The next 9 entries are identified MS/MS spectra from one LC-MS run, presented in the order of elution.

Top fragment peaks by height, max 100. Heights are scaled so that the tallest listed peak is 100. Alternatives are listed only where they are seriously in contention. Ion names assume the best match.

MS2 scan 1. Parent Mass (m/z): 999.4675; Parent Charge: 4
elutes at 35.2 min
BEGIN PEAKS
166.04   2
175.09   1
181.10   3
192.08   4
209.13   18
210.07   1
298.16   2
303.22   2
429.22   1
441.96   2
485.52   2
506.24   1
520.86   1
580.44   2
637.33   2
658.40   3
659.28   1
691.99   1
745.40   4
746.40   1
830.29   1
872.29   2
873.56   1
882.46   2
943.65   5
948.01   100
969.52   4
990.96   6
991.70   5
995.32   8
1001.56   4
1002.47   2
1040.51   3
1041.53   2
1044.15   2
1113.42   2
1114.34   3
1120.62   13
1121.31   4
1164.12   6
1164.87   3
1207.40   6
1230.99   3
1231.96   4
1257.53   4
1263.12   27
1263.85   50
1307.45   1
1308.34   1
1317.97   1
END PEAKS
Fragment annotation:
181.10	a2
192.08	b2-NH3
209.13	b2
303.22	y2
506.24	b5
637.33	b6
658.40	y5
659.28	y5 iso1
745.40	y6
746.40	y6 iso1
882.46	y7
948.01	b26³⁺
969.52	y8
995.32	parent-H2O⁴⁺
1040.51	y9
1041.53	y9 iso1
1120.62	y30³⁺
1164.12	y31³⁺
1207.40	b22²⁺
1263.12	y34³⁺
Peptide call: AHPAEMPKEDSTTFANREDSVVAETQLASHSPEEQR (highly likely)
PTMs: none | Intensity explained: 64% | Organism: Mus musculus | Neutral mass: 3993.841 Da

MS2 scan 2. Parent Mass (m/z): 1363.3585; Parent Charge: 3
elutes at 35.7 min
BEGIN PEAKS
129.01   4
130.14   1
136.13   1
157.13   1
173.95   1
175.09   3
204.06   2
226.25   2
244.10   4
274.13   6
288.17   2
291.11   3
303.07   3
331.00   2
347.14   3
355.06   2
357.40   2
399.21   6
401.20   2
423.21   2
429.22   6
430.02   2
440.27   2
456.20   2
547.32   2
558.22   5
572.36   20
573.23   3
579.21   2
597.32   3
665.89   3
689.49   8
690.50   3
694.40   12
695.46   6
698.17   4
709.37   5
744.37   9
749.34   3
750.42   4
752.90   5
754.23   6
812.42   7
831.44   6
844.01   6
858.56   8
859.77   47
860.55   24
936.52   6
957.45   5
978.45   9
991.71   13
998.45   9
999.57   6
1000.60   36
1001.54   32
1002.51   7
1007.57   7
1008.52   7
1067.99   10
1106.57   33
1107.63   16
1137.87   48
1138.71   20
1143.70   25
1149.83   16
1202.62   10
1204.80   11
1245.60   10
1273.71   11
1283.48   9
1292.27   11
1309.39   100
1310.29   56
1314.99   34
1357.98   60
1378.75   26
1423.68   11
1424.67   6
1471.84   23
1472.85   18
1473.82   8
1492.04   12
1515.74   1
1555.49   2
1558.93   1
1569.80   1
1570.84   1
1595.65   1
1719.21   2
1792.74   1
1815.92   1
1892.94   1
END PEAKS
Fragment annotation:
129.01	y1-H2O
226.25	b2-H2O
399.21	y3
429.22	a4
572.36	b5
573.23	b5 iso1
597.32	y5-H2O
694.40	y20³⁺
744.37	b7
812.42	y14²⁺
831.44	b8
844.01	b16²⁺
978.45	b9
1106.57	b10
1107.63	b10 iso1
1137.87	y22²⁺
1202.62	y10
1204.80	b24²⁺
1245.60	y24²⁺
1283.48	b12-NH3 or y11-H2O
1314.99	b38³⁺
1492.04	y29²⁺
Peptide call: KDVNDTASFKPPEVASKPPGASLAGPKPVPQSQFSEHDK (highly likely)
PTMs: none | Intensity explained: 28% | Organism: Mus musculus | Neutral mass: 4087.054 Da

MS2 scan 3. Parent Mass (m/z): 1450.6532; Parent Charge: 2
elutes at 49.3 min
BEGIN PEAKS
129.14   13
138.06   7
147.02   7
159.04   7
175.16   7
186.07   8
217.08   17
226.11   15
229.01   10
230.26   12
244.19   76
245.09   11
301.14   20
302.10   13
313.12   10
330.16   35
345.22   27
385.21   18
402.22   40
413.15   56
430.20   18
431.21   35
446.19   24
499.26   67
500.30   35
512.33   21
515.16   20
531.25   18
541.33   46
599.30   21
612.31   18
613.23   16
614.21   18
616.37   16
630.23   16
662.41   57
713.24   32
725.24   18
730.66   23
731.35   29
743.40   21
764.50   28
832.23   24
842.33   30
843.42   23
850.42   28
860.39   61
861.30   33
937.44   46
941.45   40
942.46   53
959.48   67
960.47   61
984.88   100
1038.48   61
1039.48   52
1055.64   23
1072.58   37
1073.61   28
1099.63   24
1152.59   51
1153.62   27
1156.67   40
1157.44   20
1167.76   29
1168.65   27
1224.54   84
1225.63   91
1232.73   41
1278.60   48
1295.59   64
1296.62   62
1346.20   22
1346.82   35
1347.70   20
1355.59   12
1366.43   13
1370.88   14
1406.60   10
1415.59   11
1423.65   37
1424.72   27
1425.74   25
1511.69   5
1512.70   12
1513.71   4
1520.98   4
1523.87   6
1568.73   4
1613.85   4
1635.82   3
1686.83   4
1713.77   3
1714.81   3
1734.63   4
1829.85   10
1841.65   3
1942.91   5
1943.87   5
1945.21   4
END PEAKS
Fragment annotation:
129.14	y1-H2O
147.02	y1
217.08	b2
226.11	y2-H2O
244.19	y2
313.12	b3-NH3
330.16	b3
345.22	y3
413.15	b4-H2O
431.21	b4
446.19	y4
531.25	a5
541.33	b5-H2O
599.30	b6-NH3
616.37	b6
662.41	y6
713.24	b7-H2O or y14²⁺
731.35	b7
842.33	b8-H2O
850.42	y8
860.39	b8
861.30	b8 iso1
937.44	y9
941.45	b9-H2O
942.46	b9-NH3
959.48	b9
1038.48	y10
1055.64	b10-NH3
1072.58	b10
1073.61	b10 iso1
1167.76	y11
1168.65	y11 iso1
1224.54	y12
1278.60	y13-NH3
1295.59	y13
1296.62	y13 iso1
1406.60	y14-H2O
1511.69	y15
1713.77	y17
1714.81	y17 iso1
Peptide call: TDLTQGDEVIDTTSEAGETSSTSETTPK (almost certain)
PTMs: none | Intensity explained: 51% | Organism: Mus musculus | Neutral mass: 2899.292 Da

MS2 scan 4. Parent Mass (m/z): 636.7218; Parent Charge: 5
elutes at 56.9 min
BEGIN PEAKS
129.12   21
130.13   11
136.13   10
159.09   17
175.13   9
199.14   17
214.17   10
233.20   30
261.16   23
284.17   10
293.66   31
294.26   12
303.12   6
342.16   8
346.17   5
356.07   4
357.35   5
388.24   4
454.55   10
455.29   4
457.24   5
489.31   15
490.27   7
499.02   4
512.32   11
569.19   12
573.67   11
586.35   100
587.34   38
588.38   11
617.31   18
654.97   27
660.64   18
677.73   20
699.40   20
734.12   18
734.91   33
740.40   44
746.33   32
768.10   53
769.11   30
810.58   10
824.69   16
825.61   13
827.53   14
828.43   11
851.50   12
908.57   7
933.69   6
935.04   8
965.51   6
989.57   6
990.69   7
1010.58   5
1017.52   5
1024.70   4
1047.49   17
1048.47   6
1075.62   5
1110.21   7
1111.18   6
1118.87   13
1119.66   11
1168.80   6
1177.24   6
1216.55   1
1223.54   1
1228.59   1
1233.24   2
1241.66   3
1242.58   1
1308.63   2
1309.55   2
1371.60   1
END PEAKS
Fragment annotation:
159.09	imm(W)
175.13	y1
214.17	a2
293.66	y4²⁺
303.12	y2
342.16	a3
489.31	y3
573.67	b15³⁺
586.35	y4
587.34	y4 iso1
660.64	b17³⁺
699.40	y5
734.91	y19³⁺
810.58	y6-NH3
827.53	y6
908.57	y7-H2O
933.69	b16²⁺
1024.70	b18-H2O²⁺
1177.24	b21²⁺
Peptide call: QLQEAHRDFGPSSQHFLSTSVQLPWQR (almost certain)
PTMs: none | Intensity explained: 37% | Organism: Mus musculus | Neutral mass: 3178.573 Da

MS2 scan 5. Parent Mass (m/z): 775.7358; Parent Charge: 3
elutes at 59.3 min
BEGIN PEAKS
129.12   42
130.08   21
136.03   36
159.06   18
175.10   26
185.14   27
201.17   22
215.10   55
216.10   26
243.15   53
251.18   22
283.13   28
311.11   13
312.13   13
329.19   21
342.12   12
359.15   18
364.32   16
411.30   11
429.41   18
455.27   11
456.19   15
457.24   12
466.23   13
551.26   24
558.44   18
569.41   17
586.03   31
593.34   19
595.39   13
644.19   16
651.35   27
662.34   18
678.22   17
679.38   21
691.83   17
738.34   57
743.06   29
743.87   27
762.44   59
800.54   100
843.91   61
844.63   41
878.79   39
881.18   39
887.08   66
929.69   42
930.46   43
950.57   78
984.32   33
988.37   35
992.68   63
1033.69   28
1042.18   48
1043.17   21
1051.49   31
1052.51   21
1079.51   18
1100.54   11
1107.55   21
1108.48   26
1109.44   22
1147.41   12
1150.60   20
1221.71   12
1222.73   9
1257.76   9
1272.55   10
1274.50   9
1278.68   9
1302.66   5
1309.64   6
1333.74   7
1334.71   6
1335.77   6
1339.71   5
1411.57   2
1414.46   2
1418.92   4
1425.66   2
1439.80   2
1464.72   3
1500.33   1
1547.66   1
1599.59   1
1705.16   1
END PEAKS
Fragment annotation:
129.12	y1-H2O
215.10	a2
243.15	b2
342.12	b3
364.32	y4
456.19	b4
551.26	b5-H2O
569.41	b5
651.35	y7
662.34	y19³⁺
679.38	b12-H2O²⁺
738.34	y8
878.79	y17²⁺
950.57	y10
992.68	y19²⁺
1042.18	y20²⁺
1051.49	y11
1052.51	y11 iso1
1150.60	y12
1278.68	y13
Peptide call: ELVNLINNHQVTVISGETGCGK (almost certain)
PTMs: none | Intensity explained: 33% | Organism: Mus musculus | Neutral mass: 2324.186 Da

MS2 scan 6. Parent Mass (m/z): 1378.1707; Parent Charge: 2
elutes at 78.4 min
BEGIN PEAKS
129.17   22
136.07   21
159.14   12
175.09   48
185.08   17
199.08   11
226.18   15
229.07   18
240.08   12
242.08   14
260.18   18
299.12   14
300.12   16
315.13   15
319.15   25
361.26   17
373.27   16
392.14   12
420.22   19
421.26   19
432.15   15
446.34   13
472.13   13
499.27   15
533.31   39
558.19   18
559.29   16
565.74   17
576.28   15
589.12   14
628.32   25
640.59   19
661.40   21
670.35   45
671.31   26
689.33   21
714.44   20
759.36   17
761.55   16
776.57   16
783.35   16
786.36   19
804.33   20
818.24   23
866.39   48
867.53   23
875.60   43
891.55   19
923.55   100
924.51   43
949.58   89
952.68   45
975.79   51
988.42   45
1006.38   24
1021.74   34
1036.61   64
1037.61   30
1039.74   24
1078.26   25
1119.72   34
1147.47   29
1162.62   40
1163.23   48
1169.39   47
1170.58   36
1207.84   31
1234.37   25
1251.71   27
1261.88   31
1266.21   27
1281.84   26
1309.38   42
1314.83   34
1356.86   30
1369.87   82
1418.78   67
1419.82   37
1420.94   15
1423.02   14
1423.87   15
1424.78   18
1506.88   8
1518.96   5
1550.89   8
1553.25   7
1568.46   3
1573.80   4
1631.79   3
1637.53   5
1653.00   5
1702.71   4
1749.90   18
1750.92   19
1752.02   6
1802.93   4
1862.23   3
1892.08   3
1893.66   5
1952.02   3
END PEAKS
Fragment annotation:
129.17	b2
175.09	y1
199.08	b3-NH3
299.12	b4-H2O
300.12	b4-NH3
319.15	y3
420.22	y4
432.15	b5
533.31	y5
558.19	b7-H2O
576.28	b7
661.40	a8
670.35	y6
689.33	b8
786.36	b9-H2O
804.33	b9
866.39	y8
867.53	y8 iso1
875.60	y17²⁺
923.55	y9
924.51	y9 iso1
988.42	b11-H2O
1006.38	b11
1036.61	y10
1037.61	y10 iso1
1162.62	y23²⁺
1418.78	y14
1419.82	y14 iso1
1653.00	y16
1702.71	b18-NH3
1749.90	y17
1750.92	y17 iso1
1952.02	y19
Peptide call: GASTDSGIDTTPCMPATILGPVHLTGSR (almost certain)
PTMs: none | Intensity explained: 41% | Organism: Mus musculus | Neutral mass: 2754.327 Da

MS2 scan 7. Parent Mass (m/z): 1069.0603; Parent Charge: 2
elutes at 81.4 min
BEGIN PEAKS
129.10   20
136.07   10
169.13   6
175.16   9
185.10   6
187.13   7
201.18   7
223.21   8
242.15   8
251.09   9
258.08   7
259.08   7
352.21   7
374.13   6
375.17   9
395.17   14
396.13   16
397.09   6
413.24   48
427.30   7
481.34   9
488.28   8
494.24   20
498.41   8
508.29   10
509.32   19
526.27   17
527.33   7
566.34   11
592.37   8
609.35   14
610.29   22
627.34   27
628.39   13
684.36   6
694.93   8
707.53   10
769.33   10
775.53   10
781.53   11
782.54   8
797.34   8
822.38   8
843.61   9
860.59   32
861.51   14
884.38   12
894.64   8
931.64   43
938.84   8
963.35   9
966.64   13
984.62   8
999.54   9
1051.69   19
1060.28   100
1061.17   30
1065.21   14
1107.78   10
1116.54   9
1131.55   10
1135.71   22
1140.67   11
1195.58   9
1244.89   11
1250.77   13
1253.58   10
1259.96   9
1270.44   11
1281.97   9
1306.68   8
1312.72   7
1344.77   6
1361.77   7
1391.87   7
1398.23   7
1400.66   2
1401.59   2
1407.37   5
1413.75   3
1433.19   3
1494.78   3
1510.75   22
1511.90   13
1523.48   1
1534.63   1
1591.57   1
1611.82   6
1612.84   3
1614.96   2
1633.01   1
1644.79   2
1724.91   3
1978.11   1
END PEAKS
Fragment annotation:
136.07	imm(Y)
175.16	y1
258.08	b2-H2O
375.17	y3
395.17	b3-H2O
396.13	b3-NH3
413.24	b3
498.41	a4
508.29	b4-H2O
509.32	b4-NH3
526.27	b4
527.33	b4 iso1
609.35	b5-H2O
610.29	b5-NH3
627.34	b5
628.39	b5 iso1
781.53	y7
894.64	y8
931.64	y16²⁺
984.62	b8-H2O
1060.28	parent-H2O²⁺
1135.71	y10
1250.77	y11
1510.75	y13
1511.90	y13 iso1
1611.82	y14
1612.84	y14 iso1
1724.91	y15
Peptide call: QFHITPYDIQIGYSVLSR (almost certain)
PTMs: none | Intensity explained: 47% | Organism: Mus musculus | Neutral mass: 2136.106 Da

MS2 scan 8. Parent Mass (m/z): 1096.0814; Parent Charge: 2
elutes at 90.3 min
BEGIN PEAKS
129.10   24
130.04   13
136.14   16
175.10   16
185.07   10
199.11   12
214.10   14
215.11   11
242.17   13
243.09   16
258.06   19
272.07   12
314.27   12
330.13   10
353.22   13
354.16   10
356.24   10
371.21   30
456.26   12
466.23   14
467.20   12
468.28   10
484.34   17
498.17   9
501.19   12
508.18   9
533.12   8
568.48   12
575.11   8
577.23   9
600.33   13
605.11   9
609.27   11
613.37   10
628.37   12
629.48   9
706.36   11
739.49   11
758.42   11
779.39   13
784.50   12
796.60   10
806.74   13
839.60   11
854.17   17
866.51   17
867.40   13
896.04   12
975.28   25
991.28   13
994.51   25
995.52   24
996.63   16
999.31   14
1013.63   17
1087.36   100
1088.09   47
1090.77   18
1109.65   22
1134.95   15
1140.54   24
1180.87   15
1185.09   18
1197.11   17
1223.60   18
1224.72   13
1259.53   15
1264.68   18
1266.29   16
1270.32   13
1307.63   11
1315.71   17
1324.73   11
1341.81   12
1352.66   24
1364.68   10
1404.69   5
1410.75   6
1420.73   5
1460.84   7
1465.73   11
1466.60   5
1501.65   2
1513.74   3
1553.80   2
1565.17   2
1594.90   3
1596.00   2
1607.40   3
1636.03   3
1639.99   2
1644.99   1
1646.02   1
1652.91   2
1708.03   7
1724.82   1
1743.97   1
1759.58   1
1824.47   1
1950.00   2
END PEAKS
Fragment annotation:
136.14	imm(Y)
175.10	y1
214.10	a2
242.17	b2
353.22	b3-H2O
371.21	b3
456.26	a4
466.23	b4-H2O
484.34	b4
609.27	y5
839.60	b7
866.51	y7
995.52	y8
996.63	y8 iso1
1087.36	parent-H2O²⁺
1223.60	y10
1224.72	y10 iso1
1307.63	b11-H2O
1352.66	y11
1465.73	y12
1466.60	y12 iso1
1594.90	y13
1596.00	y13 iso1
1708.03	y14
1950.00	y16
Peptide call: QIEILELEDLEKEYSLAR (almost certain)
PTMs: none | Intensity explained: 33% | Organism: Mus musculus | Neutral mass: 2190.148 Da

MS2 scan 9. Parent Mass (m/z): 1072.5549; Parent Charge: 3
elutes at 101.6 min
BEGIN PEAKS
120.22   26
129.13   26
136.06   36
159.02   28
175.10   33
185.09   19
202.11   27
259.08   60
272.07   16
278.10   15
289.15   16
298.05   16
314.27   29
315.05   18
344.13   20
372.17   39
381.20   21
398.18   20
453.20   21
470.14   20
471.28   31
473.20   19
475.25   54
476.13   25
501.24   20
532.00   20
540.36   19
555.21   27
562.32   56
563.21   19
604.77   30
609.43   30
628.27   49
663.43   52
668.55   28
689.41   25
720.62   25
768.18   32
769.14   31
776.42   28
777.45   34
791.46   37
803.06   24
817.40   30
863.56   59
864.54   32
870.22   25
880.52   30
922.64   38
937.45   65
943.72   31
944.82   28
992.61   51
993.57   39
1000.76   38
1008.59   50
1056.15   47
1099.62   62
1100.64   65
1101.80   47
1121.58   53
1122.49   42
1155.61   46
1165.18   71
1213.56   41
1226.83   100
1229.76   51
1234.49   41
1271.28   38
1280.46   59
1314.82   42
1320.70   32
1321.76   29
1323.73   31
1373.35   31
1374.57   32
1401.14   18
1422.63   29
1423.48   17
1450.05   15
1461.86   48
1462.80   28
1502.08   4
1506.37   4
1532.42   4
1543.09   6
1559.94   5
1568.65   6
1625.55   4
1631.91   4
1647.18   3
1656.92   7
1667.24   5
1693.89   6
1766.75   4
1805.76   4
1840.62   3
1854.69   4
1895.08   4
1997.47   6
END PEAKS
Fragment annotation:
175.10	y1
185.09	b2-NH3
202.11	b2
259.08	b3
272.07	y3-NH3
289.15	y3
344.13	a4
372.17	b4
453.20	b5-H2O
471.28	b5
475.25	y5
540.36	b6-H2O
562.32	y6
563.21	y6 iso1
663.43	y7
668.55	b13-H2O²⁺
776.42	y8
777.45	b15²⁺
863.56	y9
864.54	y9 iso1
992.61	y10
993.57	y10 iso1
1121.58	y11
1122.49	y11 iso1
1229.76	y23²⁺
1234.49	y12
1280.46	y24²⁺
1373.35	y26²⁺
1422.63	y27²⁺ or b14-H2O
Peptide call: NSGLVSVTPRENVSLLAEDLEESLTSSVGGR (almost certain)
PTMs: none | Intensity explained: 36% | Organism: Mus musculus | Neutral mass: 3214.643 Da

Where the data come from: The biological source of the sample is Mus musculus. Experimental condition: strain: TX1072 female embryonic stem cell line or derived clone; material: embryonic stem cell nuclear extract; extract: anti-FLAG immunoprecipitation, on-bead digest. Proteins were proteolysed with trypsin. Fragmentation by HCD; spectra measured on Orbitrap Fusion. Fragment masses are of low resolution, good to about 0.5 m/z.